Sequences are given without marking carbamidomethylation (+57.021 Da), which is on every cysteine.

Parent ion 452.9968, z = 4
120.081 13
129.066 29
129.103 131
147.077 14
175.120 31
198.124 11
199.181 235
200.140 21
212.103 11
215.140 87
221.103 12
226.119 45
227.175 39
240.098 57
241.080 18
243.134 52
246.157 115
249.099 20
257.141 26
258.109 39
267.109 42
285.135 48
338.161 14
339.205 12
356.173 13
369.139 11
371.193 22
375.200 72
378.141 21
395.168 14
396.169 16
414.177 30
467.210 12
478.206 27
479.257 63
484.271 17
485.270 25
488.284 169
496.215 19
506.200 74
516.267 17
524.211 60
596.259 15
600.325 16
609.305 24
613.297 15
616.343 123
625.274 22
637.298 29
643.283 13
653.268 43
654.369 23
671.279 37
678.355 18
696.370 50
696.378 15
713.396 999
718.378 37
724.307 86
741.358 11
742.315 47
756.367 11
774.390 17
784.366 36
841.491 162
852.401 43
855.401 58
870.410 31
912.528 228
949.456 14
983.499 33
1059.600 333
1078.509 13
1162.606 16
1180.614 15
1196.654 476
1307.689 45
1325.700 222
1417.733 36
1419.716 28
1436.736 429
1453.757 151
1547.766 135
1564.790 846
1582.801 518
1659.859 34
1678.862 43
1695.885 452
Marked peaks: y1 (175.120) | y2 (246.157) | y3 (375.200) | y4 (488.284) | y5 (616.343) | y6 (713.396) | y7 (841.491) | y8 (912.528) | y9 (1059.600) | y10 (1196.654) | y11 (1325.700) | y12 (1453.757) | y13 (1582.801) | y14 (1695.885) | b2 (227.175) | y6-17 (696.370) | y11-18 (1307.689) | y12-17 (1436.736) | y12-18^2 (718.378) | y13-18 (1564.790) | y14-17 (1678.862) | a2 (199.181) | int(PQ-28) (198.124) | int(AK) (200.140) | int(LE-28) (215.140) | int(PQ) (226.119) | int(EQ-18) (240.098) | int(LE) (243.134) | int(EH-18) (249.099) | int(HF-28) (257.141) | int(EQ) (258.109) | int(EH) (267.109) | int(HF) (285.135) | int(PQI) (339.205) | int(HFA) (356.173) | int(LEQ) (371.193) | int(QEH) (395.168) | int(EHF-18) (396.169) | int(EHF) (414.177) | int(HFAK) (484.271) | int(EQEH) (524.211) | immonium F (120.081)
Best hit: LLEQEHFAKPQIEAR [99%]
Modifications: none | Calculated monoisotopic mass: 1807.9581 Da | Explained intensity: 82% | Bonds covered: 14 of 14 | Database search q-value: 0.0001 | Protein: Spectrin alpha chain isoform X1 (LOC113494614, A0A7E5VKL6) | Observed mass: 1807.958 Da

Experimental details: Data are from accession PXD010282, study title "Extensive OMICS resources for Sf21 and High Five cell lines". Species in the dataset: Spodoptera frugiperda and Trichoplusia ni. Experimental condition: strain: High Five; material: cells; extract: tryptic peptides, high pH reversed-phase prefractionated; method: MaxQuant Andromeda peak list, HCD FTMS. Peptides were generated by digestion with trypsin. Processing: isotope clusters collapsed and converted to charge 1; other peaks left as measured.